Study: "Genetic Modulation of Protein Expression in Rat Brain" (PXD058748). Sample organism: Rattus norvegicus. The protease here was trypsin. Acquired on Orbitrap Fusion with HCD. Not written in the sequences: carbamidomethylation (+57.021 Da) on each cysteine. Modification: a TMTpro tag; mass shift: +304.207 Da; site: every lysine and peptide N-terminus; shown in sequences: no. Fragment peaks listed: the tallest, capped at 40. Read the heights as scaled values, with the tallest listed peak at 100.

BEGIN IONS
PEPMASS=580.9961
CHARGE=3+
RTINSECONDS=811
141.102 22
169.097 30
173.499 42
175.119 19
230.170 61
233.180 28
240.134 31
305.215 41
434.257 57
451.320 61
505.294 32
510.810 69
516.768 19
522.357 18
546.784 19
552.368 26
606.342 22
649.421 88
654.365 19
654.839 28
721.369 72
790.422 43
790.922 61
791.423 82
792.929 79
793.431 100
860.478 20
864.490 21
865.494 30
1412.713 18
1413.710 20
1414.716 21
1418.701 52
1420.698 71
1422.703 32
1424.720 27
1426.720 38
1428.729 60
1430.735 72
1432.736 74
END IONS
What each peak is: 451.32 (y1), 552.37 (y2), 649.42 (y3), 510.81 (y6++), 654.37 (y9++), 434.26 (b1), 505.29 (b2), 606.34 (b3), 721.37 (b4), 546.78 (b7++), 305.22 (tag ion)
What it could be:
1. EATDQSRPTK [confident]
PTMs: only the fixed ones; Chemical formula: C61[13C]14H127N17[15N]4O25; Theoretical neutral mass: 1739.9663 Da; Mass error: +0.1 ppm; Share of listed intensity explained: 29%; Cleavages seen: 7 of 9; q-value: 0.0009; Source protein: Glutamate-rich 5 (Erich5, F1M6T7); Protein's organism: Rattus norvegicus; Order taken from the database: Q5-R7